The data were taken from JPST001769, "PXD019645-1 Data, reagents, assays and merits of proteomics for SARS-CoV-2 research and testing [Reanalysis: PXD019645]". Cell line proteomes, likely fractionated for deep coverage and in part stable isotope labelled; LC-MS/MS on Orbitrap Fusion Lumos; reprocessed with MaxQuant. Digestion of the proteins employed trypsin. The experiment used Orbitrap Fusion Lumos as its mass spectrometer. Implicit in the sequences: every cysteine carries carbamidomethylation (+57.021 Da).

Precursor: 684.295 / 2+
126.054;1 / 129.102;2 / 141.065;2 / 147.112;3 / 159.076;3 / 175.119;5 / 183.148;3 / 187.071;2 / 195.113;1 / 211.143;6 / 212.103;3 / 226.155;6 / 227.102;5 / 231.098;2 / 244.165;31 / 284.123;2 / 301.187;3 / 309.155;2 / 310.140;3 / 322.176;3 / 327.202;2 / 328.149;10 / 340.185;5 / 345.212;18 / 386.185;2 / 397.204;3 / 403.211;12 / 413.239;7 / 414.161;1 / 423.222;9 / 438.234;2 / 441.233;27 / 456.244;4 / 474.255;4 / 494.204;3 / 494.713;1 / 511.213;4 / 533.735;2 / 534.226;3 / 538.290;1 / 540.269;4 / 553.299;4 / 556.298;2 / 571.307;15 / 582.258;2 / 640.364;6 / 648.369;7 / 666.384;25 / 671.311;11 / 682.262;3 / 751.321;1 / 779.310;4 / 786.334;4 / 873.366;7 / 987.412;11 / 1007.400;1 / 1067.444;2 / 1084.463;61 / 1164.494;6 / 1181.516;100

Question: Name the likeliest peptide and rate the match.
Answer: GEPPNSDMHPMR
Posterior probability: 99%

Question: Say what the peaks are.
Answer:
a2	159.076
y1	175.119
b2	187.071
int. PP	195.113
int. PN	212.103
int. EP	227.102
b3	284.123
int. PPN	309.155
y3-17	386.185
y3	403.211
int. PNSD	414.161
y8^2	494.204
int. PPNSD	511.213
y9-18^2	533.735
y9-17^2	534.226
y4	540.269
y5	671.311
int. PNSDMH	682.262
y6	786.334
y7	873.366
y8	987.412
y9-17	1067.444
y9	1084.463
y10-17	1164.494
y10	1181.516

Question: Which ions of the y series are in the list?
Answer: y1, y3, y4, y5, y6, y7, y8, y9 and y10.

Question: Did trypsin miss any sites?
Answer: Missed cleavages: none.

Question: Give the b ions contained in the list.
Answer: b2 and b3.

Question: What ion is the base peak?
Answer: Assignment for m/z 1181.516: y10, i.e. the last 10 residues (PPNSDMHPMR), charge 1+.